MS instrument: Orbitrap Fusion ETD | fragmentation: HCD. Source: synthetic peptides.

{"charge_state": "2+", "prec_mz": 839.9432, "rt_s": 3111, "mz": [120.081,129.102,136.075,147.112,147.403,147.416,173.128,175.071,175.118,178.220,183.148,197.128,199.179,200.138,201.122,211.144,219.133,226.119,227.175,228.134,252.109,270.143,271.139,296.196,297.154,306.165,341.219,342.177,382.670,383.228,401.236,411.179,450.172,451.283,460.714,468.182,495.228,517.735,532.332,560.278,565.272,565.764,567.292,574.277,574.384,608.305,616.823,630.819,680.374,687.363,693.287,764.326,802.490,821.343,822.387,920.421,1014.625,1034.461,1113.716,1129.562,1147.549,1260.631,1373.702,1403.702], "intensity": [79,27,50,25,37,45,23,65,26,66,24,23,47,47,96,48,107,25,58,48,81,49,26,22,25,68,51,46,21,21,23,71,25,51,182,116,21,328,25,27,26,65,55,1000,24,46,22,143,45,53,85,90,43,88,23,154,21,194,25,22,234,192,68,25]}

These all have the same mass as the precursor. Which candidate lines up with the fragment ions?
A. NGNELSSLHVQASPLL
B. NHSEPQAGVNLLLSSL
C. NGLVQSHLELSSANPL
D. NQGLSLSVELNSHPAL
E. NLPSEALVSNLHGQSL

Final answer: B, NHSEPQAGVNLLLSSL.

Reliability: very high, 99%
Interpreted peaks: 175.071 = int SS; 199.179 = int LL-CO; 200.138 = int NL-CO; 201.122 = y2-H2O; 219.133 = y2; 226.119 = int PQ; 227.175 = int LL; 228.134 = int NL; 252.109 = b2; 271.139 = int GVN; 297.154 = int PQA; 306.165 = y3; 341.219 = int NLL; 342.177 = int AGVN; 401.236 = y4-H2O; 411.179 = b8++; 450.172 = b4-H2O; 460.714 = b9++; 468.182 = b4; 517.735 = b10++; 532.332 = y5; 565.272 = b11-H2O++; 565.764 = b11-NH3++; 567.292 = int PQAGVN; 574.277 = b11++; 630.819 = b12++; 687.363 = b13++; 693.287 = b6; 764.326 = b7; 821.343 = b8; 920.421 = b9; 1034.461 = b10; 1147.549 = b11; 1260.631 = b12; 1373.702 = b13